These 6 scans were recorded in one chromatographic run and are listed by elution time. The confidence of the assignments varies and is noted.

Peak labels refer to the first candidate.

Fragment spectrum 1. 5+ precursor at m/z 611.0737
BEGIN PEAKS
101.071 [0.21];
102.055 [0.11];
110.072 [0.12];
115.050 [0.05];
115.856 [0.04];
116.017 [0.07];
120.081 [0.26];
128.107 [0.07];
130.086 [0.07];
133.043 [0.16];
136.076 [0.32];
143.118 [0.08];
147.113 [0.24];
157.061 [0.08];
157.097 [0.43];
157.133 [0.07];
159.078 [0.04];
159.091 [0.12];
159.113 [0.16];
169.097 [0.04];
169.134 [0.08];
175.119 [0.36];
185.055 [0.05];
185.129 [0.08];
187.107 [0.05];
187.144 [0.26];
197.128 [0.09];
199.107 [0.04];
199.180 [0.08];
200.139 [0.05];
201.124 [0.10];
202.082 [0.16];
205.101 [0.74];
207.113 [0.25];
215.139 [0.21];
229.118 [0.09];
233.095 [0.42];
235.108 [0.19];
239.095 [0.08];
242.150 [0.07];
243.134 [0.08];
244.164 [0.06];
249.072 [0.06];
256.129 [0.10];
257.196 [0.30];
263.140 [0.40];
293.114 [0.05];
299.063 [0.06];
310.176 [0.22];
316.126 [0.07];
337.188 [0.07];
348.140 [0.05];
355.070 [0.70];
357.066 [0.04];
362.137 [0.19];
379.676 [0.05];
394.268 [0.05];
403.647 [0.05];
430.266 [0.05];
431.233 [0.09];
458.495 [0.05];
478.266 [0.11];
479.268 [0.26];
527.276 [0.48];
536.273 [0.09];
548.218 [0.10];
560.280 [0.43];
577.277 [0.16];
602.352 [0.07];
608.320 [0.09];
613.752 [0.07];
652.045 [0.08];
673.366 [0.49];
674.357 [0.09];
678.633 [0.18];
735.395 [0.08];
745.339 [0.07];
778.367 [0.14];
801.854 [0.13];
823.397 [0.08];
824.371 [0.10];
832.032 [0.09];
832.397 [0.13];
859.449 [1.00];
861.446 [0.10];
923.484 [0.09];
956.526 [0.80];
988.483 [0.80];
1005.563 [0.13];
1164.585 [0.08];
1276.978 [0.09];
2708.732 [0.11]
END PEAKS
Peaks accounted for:
102.055	immonium E
110.072	immonium H
130.086	y1-NH3
133.043	immonium C(cam)
136.076	immonium Y
147.113	y1
185.055	b2-NH3
202.082	b2
310.176	y2
316.126	b3
536.273	y4
678.633	y17+++
735.395	y6
745.339	y19+++
778.367	y20+++
Top hit: SNNLEC(cam)VTVC(cam)HMHTEGPGEYAKPEYK with an M+1 precursor
Chance of being right: 90%
Chemical formula: C129H196N36O44S3
Cleavages seen: 9 of 25
Protein: GM14349p (anon-WO0153538.36, Q9VAC1)
Species: Drosophila melanogaster

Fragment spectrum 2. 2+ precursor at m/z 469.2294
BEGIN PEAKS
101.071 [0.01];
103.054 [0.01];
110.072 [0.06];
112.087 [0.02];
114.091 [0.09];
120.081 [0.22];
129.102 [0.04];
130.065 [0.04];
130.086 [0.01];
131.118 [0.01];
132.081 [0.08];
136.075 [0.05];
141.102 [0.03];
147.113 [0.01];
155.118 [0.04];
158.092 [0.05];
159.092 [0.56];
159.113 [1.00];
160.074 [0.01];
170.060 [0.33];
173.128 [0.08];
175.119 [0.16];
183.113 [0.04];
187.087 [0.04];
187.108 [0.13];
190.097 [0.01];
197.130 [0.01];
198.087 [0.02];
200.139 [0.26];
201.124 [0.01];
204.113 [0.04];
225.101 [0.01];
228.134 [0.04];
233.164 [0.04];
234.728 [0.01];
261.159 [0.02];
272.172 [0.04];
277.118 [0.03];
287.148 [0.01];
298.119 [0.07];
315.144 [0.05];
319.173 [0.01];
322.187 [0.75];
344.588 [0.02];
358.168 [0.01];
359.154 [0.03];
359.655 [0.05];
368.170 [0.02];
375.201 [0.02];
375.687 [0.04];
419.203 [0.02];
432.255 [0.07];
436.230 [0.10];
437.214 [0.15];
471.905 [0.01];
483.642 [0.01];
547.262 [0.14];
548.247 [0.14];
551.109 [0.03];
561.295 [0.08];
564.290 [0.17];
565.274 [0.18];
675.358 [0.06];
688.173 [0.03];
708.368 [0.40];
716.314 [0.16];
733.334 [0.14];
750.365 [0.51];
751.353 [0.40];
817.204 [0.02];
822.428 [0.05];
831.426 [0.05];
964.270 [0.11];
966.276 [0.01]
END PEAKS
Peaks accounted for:
101.071	immonium Q
112.087	immonium R-NH3
120.081	immonium F
158.092	y1-NH3
159.092	immonium W
159.113	a2
175.119	y1
187.108	b2
287.148	int(WQ-CO)
315.144	int(WQ)
322.187	y2
419.203	y3-H2O
437.214	y3
547.262	y4-H2O
548.247	y4-NH3
565.274	y4
751.353	y5
Top hit: SVWQN(deam)FR
Chance of being right: 95%
Chemical formula: C43H60N12O12
Cleavages seen: 5 of 6
Protein: Cytosol aminopeptidase (loopin-1, Q7K2S9)
Species: Drosophila melanogaster

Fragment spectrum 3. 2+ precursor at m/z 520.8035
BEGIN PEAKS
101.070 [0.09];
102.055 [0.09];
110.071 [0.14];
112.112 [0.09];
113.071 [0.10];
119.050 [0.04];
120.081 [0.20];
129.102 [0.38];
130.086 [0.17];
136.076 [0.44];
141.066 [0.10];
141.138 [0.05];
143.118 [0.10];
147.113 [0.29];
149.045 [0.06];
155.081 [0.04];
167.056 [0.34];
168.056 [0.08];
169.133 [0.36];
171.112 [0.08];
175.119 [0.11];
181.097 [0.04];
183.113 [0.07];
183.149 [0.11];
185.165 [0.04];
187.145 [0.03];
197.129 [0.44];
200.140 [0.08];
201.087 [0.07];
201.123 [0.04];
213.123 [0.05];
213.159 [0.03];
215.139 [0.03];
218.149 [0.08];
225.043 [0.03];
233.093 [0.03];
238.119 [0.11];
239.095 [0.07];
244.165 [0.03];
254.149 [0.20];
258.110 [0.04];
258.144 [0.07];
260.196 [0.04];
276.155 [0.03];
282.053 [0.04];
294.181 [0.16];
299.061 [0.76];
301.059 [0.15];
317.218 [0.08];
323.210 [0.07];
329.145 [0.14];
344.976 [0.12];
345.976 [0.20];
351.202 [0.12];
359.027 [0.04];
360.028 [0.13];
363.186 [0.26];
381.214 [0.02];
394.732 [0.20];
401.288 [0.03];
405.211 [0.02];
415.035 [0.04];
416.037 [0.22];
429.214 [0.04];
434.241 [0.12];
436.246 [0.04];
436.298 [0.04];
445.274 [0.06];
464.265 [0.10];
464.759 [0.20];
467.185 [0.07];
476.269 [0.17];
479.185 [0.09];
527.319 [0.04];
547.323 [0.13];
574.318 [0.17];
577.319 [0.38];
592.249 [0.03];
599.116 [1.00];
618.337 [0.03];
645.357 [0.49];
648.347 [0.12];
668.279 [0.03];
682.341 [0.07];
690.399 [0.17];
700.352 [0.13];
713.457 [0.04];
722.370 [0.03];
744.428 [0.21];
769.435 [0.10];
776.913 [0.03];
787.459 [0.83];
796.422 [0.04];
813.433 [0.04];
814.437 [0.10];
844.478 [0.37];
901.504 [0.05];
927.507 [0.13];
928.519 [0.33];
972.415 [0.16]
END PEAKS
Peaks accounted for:
102.055	immonium E
112.112	a1
129.102	y1-H2O
130.086	y1-NH3
147.113	y1
169.133	a2
197.129	b2
254.149	b3
258.144	y2-H2O
276.155	y2
323.210	a4
351.202	b4
363.186	y3
476.269	y4
547.323	b6-H2O
577.319	y5
690.399	y6
769.435	y7-H2O
787.459	y7
844.478	y8
901.504	y9
Top hit: (+26)-LGGPLTLSEK
Chance of being right: 75%

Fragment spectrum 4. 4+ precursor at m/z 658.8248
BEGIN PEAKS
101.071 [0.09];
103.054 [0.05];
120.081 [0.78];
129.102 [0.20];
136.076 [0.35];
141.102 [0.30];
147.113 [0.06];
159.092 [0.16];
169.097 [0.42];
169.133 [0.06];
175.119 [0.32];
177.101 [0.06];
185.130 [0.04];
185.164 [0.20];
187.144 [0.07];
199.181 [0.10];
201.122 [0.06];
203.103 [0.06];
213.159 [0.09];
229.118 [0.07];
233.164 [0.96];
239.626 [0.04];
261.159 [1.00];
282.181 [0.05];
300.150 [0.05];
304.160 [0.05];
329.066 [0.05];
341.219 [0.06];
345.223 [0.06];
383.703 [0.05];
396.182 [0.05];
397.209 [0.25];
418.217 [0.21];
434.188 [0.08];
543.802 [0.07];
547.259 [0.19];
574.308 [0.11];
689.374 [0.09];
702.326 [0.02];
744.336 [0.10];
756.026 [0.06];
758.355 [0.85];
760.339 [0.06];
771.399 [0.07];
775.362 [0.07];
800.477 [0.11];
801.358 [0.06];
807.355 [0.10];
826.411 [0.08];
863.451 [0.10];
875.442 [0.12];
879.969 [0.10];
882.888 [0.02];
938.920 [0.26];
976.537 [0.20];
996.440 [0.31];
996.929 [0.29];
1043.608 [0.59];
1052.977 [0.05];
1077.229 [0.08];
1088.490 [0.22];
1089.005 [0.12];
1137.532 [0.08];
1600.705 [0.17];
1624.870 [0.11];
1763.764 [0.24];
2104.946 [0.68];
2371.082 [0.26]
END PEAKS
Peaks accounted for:
120.081	immonium F
136.076	immonium Y
141.102	int(PA-CO)
159.092	immonium W
169.097	int(PA)
175.119	y1
185.130	int(AI)
201.122	int(ID-CO)
229.118	int(ID)
233.164	a2
261.159	b2
282.181	int(PAI)
397.209	int(PAID)
418.217	y3
547.259	y4
702.326	y17+++
758.355	y19+++
775.362	y6
938.920	y15++
996.440	y16++
1052.977	y17++
1088.490	y18++
1600.705	y13
1763.764	y14
2104.946	y17
Top hit: IFVPAIDLYATKDEVC(cam)DIEGWR with a sodium ion in place of a proton (+21.982 Da) (unlocalised)
Chance of being right: 90%
Protein: Cytosol aminopeptidase (S-Lap1, Q9VSM6)
Species: Drosophila melanogaster

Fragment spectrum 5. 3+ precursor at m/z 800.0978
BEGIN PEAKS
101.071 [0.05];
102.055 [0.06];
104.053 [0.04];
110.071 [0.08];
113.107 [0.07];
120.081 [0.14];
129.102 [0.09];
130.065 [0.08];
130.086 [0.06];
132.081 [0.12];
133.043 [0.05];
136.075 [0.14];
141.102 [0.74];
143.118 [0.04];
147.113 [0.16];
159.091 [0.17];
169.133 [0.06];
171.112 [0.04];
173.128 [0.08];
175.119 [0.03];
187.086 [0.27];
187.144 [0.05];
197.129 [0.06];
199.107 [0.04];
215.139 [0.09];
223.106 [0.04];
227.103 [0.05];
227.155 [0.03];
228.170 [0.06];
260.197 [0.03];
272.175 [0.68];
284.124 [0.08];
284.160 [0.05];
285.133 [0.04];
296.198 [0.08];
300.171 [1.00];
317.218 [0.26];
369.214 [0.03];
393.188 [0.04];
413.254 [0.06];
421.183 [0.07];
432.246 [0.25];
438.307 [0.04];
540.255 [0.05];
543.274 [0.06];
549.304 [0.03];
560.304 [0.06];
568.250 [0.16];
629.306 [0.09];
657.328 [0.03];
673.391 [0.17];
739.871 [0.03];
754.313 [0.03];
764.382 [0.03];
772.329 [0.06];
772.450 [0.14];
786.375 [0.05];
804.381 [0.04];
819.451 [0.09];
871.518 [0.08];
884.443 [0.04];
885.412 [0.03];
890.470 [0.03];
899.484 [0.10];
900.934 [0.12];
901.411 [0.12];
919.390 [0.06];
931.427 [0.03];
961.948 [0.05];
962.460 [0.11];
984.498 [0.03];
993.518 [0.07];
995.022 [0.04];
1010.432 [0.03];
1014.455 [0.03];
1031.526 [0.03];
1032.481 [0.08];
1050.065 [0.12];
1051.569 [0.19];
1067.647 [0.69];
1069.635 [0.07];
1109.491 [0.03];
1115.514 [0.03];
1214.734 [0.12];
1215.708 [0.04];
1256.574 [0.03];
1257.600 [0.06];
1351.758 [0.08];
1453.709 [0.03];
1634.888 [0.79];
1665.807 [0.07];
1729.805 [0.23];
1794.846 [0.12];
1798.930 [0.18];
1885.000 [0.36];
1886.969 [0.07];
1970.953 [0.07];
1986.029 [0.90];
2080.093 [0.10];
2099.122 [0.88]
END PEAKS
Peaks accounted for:
101.071	immonium Q
110.071	immonium H
120.081	immonium F
129.102	y1-H2O
130.086	y1-NH3
136.075	immonium Y
143.118	int(GI-CO)
147.113	y1
159.091	immonium W
169.133	int(PV-CO)
171.112	int(GI)
187.144	int(LT-CO)
197.129	int(PV)
215.139	int(LT)
260.197	y2
272.175	a2
284.124	int(PAD)
285.133	int(HF)
296.198	int(PVV)
300.171	b2
317.218	y3
413.254	b3
421.183	int(PADH)
432.246	y4
543.274	y5-NH3
560.304	y5
568.250	int(PADHF)
657.328	b11-H2O++
673.391	y6
764.382	b13++
772.450	y7
871.518	y8
890.470	y16-H2O++
899.484	y16++
993.518	y18++
1050.065	y19++
1067.647	y10
1351.758	y12
1634.888	y15
1885.000	y17
1986.029	y18
2099.122	y19
Top hit: LWLTSYPADHFPVVVLQN(deam)GIK
Chance of being right: 99%
Chemical formula: C115H172N26O30
Cleavages seen: 15 of 20
Protein: Dynein axonemal heavy chain 7 (Dhc36C, A0A6H2EJG3)
Species: Drosophila melanogaster

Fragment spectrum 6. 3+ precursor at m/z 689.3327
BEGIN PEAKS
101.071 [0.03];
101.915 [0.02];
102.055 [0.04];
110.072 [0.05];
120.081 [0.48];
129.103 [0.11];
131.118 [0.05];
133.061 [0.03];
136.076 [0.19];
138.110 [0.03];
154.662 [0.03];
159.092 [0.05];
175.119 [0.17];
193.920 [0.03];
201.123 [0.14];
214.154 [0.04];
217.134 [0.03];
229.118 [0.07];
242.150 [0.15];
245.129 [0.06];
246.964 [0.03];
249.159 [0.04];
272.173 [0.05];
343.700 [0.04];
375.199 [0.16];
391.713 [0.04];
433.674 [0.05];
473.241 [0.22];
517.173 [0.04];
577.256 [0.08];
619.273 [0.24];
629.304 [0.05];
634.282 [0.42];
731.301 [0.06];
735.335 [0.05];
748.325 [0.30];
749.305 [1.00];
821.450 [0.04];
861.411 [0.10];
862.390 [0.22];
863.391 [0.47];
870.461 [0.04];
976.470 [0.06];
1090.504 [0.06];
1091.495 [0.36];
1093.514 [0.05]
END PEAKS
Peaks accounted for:
101.071	immonium Q
102.055	immonium E
120.081	immonium F
175.119	y1
201.123	int(ID-CO)
214.154	a2
217.134	int(PF-CO)
229.118	int(ID)
242.150	b2
245.129	int(PF)
375.199	y3
473.241	int(DPFI)
577.256	y5
619.273	b5
634.282	y6
731.301	y7-H2O
749.305	y7
862.390	y8
863.391	b7
976.470	b8
1090.504	y10
1091.495	b9
Top hit: LQDFDPFIDLIN(deam)GSDAER
Chance of being right: 90%
Chemical formula: C91H136N22O33
Cleavages seen: 11 of 17
Protein: Dynein axonemal heavy chain 7 (Dhc36C, A0A6H2EJG3)
Species: Drosophila melanogaster

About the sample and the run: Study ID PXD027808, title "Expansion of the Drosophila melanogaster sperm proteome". Species of origin: Drosophila melanogaster. Sperm in LDS buffer with reducing agent, 1D SDS-PAGE, in-gel trypsin digestion; nano C18 EASY-spray column, 120 min acetonitrile gradient; Q Exactive, data-dependent Top 20 MS/MS. Experimental condition: strain: w1118; material: sperm from seminal vesicles; time: 7 days old; medium: cornmeal medium. Digestion enzyme: trypsin. Spectrometer: Q Exactive.